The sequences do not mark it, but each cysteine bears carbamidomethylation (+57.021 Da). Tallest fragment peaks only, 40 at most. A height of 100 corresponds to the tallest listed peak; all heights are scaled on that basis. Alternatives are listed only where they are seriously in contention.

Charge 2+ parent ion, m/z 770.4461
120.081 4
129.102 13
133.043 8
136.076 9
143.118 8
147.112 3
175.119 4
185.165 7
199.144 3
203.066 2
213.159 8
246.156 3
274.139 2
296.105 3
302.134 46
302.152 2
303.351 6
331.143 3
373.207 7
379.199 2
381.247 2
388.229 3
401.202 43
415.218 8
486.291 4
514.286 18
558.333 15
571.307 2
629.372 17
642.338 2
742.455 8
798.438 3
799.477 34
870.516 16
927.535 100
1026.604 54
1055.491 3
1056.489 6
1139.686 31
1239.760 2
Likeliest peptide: SDVVIVGAGLAGLAAAR
Confidence: 0.99
Modified residues: none
Formula: C67H118N20O21
Calculated monoisotopic mass: 1538.8780 Da
Error: -0.3 ppm
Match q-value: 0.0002
Protein: Succinate dehydrogenase flavoprotein subunit (NAMH_1053, B9L9Z4)
Observed mass: 1538.878 Da
Order not shown by the fragments: S1-D2, G12-L13
Fragment matches: 175.119 is y1 | 246.156 is y2 | 388.229 is y4 | 558.333 is y6 | 629.372 is y7 | 742.455 is y8 | 799.477 is y9 | 870.516 is y10 | 927.535 is y11 | 1026.604 is y12 | 1139.686 is y13 | 203.066 is b2 | 302.134 is b3 | 401.202 is b4 | 514.286 is b5 | 798.438 is b9 | 274.139 is a3 | 373.207 is a4 | 486.291 is a5 | 185.165 is internal VI-CO | 199.144 is internal VV | 213.159 is internal VI

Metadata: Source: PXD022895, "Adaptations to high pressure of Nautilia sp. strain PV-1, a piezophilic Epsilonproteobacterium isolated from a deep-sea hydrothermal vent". The sample was taken from Nautilia sp. PV-1. Sample conditions: strain: PV-1; material: cells; genome: NZ_CP026530. Protein digestion was performed with trypsin. The data come from Q Exactive HF.